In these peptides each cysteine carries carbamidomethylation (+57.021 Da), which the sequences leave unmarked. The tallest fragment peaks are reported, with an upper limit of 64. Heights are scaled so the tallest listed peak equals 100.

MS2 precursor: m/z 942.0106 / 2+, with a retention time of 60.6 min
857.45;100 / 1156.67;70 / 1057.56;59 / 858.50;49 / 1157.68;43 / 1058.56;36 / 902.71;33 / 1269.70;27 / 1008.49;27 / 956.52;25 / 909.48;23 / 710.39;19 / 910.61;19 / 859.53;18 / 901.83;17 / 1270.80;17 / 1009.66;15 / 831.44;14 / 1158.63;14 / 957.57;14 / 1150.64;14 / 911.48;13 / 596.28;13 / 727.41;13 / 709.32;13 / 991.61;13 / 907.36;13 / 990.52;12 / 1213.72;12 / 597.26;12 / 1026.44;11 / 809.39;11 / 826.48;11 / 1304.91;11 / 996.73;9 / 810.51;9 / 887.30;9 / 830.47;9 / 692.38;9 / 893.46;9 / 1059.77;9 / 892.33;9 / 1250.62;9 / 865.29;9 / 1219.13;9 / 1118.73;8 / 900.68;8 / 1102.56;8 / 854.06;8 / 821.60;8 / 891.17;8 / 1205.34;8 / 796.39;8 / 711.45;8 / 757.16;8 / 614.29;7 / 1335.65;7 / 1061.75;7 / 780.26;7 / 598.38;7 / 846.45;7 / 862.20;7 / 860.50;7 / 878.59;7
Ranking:
1. ENGEALIVTVPLVQSGEK [0.90]
Modified residues: none; Molecular formula: C82H139N21O29; Organism: Trypanosoma cruzi
Peak labels:
m/z 596.28: b6-H2O
m/z 614.29: b6
m/z 709.32: b7-H2O
m/z 710.39: b7-NH3
m/z 711.45: b7-NH3 M+1
m/z 727.41: b7 or y14 2+
m/z 809.39: b8-NH3
m/z 826.48: b8
m/z 857.45: y8
m/z 858.50: y8 M+1
m/z 909.48: b9-H2O
m/z 956.52: y9
m/z 957.57: y9 M+1
m/z 1008.49: b10-H2O
m/z 1009.66: b10-H2O M+1
m/z 1026.44: b10
m/z 1057.56: y10
m/z 1058.56: y10 M+1
m/z 1156.67: y11
m/z 1157.68: y11 M+1
m/z 1269.70: y12
m/z 1270.80: y12 M+1
m/z 1335.65: b13

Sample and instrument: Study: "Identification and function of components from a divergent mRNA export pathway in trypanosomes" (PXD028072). The sample was prepared from Trypanosoma cruzi Dm28c. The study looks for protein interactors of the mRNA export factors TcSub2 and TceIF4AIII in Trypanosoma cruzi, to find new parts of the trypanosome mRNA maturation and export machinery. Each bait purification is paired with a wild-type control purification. Sample conditions: strain: Dm28c; genotype: wild type. The digesting enzyme was trypsin. Instrument: LTQ Orbitrap XL ETD. The fragment scans are low resolution (about ±0.5 m/z).